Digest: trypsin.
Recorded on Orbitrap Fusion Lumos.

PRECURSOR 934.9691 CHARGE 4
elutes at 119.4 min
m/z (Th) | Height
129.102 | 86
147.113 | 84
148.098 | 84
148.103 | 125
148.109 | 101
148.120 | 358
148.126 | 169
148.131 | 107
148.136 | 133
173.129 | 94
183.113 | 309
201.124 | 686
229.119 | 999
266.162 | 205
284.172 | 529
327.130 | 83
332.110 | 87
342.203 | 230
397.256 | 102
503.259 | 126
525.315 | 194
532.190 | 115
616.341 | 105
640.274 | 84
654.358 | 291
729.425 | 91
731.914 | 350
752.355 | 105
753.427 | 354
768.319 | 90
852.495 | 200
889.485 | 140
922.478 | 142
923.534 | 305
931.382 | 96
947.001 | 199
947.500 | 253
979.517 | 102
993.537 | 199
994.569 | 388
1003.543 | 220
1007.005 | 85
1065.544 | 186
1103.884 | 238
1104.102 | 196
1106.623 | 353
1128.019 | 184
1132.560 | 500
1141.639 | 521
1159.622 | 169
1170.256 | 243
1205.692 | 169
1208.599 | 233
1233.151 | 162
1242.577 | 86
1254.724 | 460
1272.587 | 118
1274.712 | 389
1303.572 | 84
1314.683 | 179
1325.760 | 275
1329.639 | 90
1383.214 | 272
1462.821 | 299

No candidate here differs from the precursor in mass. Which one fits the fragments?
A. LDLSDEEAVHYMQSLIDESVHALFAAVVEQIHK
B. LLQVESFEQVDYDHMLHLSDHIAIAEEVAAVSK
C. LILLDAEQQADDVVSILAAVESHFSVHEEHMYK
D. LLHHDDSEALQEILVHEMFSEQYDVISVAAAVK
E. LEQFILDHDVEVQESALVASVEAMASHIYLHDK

It is A, LDLSDEEAVHYMQSLIDESVHALFAAVVEQIHK. b and y ions matched: 27 for A, 2 for B, 2 for C, 2 for D and 2 for E.

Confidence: 99%
Fragment assignments: 129.10: y1-H2O; 147.11: y1; 201.12: a2; 229.12: b2; 266.16: y2-H2O; 284.17: y2; 332.11: int. SDE; 342.20: b3; 397.26: y3; 525.32: y4; 654.36: y5; 731.91: y13^2; 753.43: y6; 852.50: y7; 889.49: y16^2; 922.48: y24^3; 923.53: y8; 947.00: y17^2; 947.50: y17^2 isotope; 994.57: y9; 1003.54: y18^2; 1132.56: y30^3; 1141.64: y10; 1170.26: y31^3; 1208.60: y32^3; 1233.15: y22^2; 1254.72: y11; 1272.59: b11; 1314.68: y23^2; 1325.76: y12; 1383.21: y24^2; 1462.82: y13